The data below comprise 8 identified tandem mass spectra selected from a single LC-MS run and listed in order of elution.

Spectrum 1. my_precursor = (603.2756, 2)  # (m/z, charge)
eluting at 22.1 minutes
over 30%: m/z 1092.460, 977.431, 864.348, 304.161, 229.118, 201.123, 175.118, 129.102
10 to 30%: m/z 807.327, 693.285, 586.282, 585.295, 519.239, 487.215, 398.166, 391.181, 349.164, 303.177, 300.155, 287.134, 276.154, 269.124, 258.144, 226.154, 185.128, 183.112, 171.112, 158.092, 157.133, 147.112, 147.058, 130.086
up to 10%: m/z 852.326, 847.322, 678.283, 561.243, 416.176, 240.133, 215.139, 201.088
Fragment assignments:
147.112	y1
276.154	y2
391.181	y3
519.239	y4
693.285	y5
807.327	y6
864.348	y7
977.431	y8
1092.460	y9
229.118	b2
129.102	y1-H2O
130.086	y1-NH3
258.144	y2-H2O
847.322	y7-NH3
201.123	a2
171.112	int(LG)
Putative IDs:
1. IDLGNC[+71.0371]QDEK | high, 90%
Protein's organism: Homo sapiens

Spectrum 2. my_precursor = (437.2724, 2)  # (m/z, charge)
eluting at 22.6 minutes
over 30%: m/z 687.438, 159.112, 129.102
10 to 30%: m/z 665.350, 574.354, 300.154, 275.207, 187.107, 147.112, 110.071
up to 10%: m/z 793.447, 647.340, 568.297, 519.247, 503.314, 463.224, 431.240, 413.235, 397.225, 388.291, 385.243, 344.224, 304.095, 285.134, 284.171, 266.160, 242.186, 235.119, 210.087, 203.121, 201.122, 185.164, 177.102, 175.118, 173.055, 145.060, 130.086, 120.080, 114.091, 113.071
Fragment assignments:
147.112	y1
275.207	y2
388.291	y3
503.314	y4
574.354	y5
687.438	y6
344.224	y6²⁺
187.107	b2
129.102	y1-H2O
130.086	y1-NH3
385.243	y7-NH3²⁺
159.112	a2
242.186	int(IK)
300.154	int(LAD)
413.235	int(LADI)
Putative IDs:
1. SVLADIKK | very high, 99%
Precursor error: -3.3 ppm
Protein's organism: Homo sapiens
Order not shown by the fragments: S1-V2

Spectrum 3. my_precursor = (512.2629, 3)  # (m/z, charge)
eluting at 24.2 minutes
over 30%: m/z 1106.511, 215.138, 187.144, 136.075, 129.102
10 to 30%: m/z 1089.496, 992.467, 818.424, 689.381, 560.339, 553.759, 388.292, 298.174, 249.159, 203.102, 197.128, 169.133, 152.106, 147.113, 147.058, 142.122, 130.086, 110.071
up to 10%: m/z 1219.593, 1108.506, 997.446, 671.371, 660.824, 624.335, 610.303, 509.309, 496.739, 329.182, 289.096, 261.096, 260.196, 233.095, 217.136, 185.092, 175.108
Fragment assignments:
147.113	y1
260.196	y2
388.292	y3
560.339	y5
689.381	y6
818.424	y7
992.467	y8
496.739	y8²⁺
1106.511	y9
553.759	y9²⁺
1219.593	y10
610.303	y10²⁺
660.824	y11²⁺
215.138	b2
129.102	y1-H2O
130.086	y1-NH3
671.371	y6-H2O
197.128	b2-H2O
298.174	b3-H2O
187.144	a2
175.108	int(TT-CO)
185.092	int(TT-H2O)
203.102	int(TT)
289.096	int(NC[+71.0371])
329.182	int(TIN)
Putative IDs:
1. LTTINC[+71.0371]EEGDKLK | high, 90%
Protein's organism: Homo sapiens

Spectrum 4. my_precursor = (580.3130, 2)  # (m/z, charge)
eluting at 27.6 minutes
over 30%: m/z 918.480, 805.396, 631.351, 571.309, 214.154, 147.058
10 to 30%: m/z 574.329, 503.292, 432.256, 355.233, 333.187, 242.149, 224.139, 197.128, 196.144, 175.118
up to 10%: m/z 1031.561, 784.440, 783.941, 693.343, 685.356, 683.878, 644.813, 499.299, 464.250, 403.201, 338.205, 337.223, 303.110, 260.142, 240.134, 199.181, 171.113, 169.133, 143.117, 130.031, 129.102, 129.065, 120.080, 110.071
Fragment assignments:
175.118	y1
333.187	y3
432.256	y4
503.292	y5
574.329	y6
631.351	y7
805.396	y8
403.201	y8²⁺
918.480	y9
1031.561	y10
242.149	b2
355.233	b3
224.139	b2-H2O
337.223	b3-H2O
338.205	b3-NH3
214.154	a2
571.309	p-H2O²⁺
129.065	int(GA)
143.117	int(AV-CO)
171.113	int(AV)
303.110	int(C[+71.0371]GA)
Putative IDs:
1. QLLC[+71.0371]GAAVGTR | high, 90%
Protein's organism: Homo sapiens

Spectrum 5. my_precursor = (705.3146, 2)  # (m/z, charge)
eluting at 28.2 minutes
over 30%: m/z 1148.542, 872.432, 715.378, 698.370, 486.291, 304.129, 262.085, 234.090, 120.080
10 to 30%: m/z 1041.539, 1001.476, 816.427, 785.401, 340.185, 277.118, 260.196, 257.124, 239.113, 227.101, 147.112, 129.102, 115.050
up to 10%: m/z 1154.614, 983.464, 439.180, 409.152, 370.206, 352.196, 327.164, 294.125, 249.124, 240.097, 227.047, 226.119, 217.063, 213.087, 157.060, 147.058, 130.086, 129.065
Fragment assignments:
147.112	y1
260.196	y2
486.291	y4
698.370	y6
785.401	y7
872.432	y8
1001.476	y9
1148.542	y10
262.085	b2
409.152	b3
129.102	y1-H2O
130.086	y1-NH3
983.464	y9-H2O
234.090	a2
213.087	int(PD)
227.101	int(PE)
249.124	int(FE-CO)
277.118	int(FE)
340.185	int(PEL)
439.180	int(PDPE)
120.080	imm. F
Putative IDs:
1. SC[+71.0371]FESSPDPELK | high, 90%
Protein's organism: Homo sapiens

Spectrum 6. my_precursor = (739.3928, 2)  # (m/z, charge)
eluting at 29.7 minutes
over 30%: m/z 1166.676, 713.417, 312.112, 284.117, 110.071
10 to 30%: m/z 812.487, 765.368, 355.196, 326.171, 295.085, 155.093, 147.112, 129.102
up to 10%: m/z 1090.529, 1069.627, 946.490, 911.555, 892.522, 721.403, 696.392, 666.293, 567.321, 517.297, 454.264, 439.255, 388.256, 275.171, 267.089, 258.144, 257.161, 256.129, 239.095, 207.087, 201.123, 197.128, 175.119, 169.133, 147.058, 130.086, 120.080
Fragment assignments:
147.112	y1
275.171	y2
388.256	y3
517.297	y4
713.417	y6
812.487	y7
911.555	y8
1069.627	y10
1166.676	y11
312.112	b2
765.368	b7
1090.529	b10
129.102	y1-H2O
130.086	y1-NH3
257.161	y2-H2O
258.144	y2-NH3
696.392	y6-NH3
284.117	a2
169.133	int(VP-CO)
197.128	int(VP)
256.129	int(PSA)
326.171	int(PVE)
355.196	int(PSAV)
439.255	int(PVEL)
454.264	int(PSAVV)
110.071	imm. H
Putative IDs:
1. HC[+71.0371]PSAVVPVELQK | high, 90%
Protein's organism: Homo sapiens

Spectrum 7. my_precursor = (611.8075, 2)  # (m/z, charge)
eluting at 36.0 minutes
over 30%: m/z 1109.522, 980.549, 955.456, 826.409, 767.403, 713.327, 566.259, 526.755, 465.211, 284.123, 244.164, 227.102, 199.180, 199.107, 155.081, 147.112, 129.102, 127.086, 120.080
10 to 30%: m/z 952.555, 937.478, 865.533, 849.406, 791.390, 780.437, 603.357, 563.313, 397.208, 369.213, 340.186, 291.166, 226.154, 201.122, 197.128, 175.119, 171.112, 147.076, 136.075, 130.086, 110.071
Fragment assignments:
147.112	y1
291.166	y3
465.211	y4
566.259	y5
713.327	y6
826.409	y7
955.456	y8
526.755	y9²⁺
1109.522	y10
171.112	b2
397.208	b4
129.102	y1-H2O
130.086	y1-NH3
369.213	a4
127.086	int(GP-CO)
155.081	int(GP)
199.107	int(PE-CO)
227.102	int(PE)
284.123	int(GPE)
340.186	int(PEL)
120.080	imm. F
Putative IDs:
1. IGPELFTC[+71.0371]SGK | high, 90%
Protein's organism: Homo sapiens

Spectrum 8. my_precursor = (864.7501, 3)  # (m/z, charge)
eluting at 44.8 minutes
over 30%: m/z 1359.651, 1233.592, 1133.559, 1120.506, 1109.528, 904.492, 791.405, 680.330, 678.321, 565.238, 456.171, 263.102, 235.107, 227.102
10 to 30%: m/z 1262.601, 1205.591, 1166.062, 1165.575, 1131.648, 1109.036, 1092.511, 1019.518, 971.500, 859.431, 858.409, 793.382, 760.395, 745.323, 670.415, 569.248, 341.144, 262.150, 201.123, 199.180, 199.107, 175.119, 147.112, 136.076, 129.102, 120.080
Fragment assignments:
175.119	y1
262.150	y2
565.238	y4
678.321	y5
791.405	y6
904.492	y7
1019.518	y8
1133.559	y9
1262.601	y10
1359.651	y11
680.330	y11²⁺
1109.036	y18²⁺
1165.575	y19²⁺
263.102	b2
1120.506	b9
1233.592	b10
235.107	a2
1092.511	a9
1205.591	a10
199.107	int(PT)
201.123	int(LS)
227.102	int(PE)
341.144	int(PEN)
456.171	int(PEND)
120.080	imm. F
1109.528	y18²⁺ M+1
Putative IDs:
1. DFLSC[+71.0371]RPTEIPENDILLC[+71.0371]ESR | high, 90%
Protein's organism: Homo sapiens

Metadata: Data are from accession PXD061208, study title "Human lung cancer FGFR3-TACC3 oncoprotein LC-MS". The origin of the sample is Homo sapiens. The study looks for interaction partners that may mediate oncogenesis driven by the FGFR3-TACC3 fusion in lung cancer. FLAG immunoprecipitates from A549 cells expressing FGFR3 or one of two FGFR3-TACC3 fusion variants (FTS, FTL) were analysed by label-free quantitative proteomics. Sample details: strain: A549; material: cell lysate immunoprecipitate; genotype: FGFR3 overexpression; extract: anti-FLAG immunoprecipitation. Digestion: trypsin. How were the spectra acquired? On Orbitrap Exploris 480, using HCD.